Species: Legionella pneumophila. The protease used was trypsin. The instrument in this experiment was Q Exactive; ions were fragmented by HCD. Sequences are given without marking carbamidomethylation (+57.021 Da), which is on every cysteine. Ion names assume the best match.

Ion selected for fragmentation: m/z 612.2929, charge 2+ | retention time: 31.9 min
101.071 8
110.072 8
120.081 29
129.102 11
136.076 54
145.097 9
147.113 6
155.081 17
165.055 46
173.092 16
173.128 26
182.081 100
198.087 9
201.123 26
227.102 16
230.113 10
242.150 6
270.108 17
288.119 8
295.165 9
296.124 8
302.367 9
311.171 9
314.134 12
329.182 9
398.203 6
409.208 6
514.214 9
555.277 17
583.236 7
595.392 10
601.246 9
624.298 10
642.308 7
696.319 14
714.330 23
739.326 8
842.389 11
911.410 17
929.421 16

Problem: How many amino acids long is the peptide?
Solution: A total of 11 residues.

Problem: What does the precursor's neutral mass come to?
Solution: That works out to 1222.571 Da: (m/z − 1.00728) × 2.

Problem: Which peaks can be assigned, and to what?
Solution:
- 182.08: y1 +Y
- 295.17: y2 +I
- 173.09: b2 +AT
- 288.12: b3 +D
- 514.21: b5 +PE
- 601.25: b6 +S
- 714.33: b7 +L
- 842.39: b8 +Q
- 929.42: b9 +S
- 155.08: b2-18
- 270.11: b3-18
- 583.24: b6-18
- 696.32: b7-18
- 911.41: b9-18
- 145.10: a2
- 173.13: internal-SL-28
- 201.12: internal-SL
- 227.10: internal-PE
- 242.15: internal-LQ
- 296.12: internal-TDP-18
- 311.17: internal-SLQ-18
- 314.13: internal-TDP
- 329.18: internal-SLQ
- 555.28: internal-PESLQ
- 642.31: internal-PESLQS
- 101.07: Imm-Q
- 136.08: Imm-Y

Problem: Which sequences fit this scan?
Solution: ATDPESLQSIY
Probability correct: 0.99
Also possible: none found

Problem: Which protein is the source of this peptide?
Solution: VWA domain-containing protein (JBK99_14025, A0A4Q5N8Q7), residues 280 to 290; number of other genes with the same peptide: 4.

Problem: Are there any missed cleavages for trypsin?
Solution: Zero missed sites.

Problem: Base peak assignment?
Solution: What appears at m/z 182.081 is y1, namely the last residue (Y), charge 1+.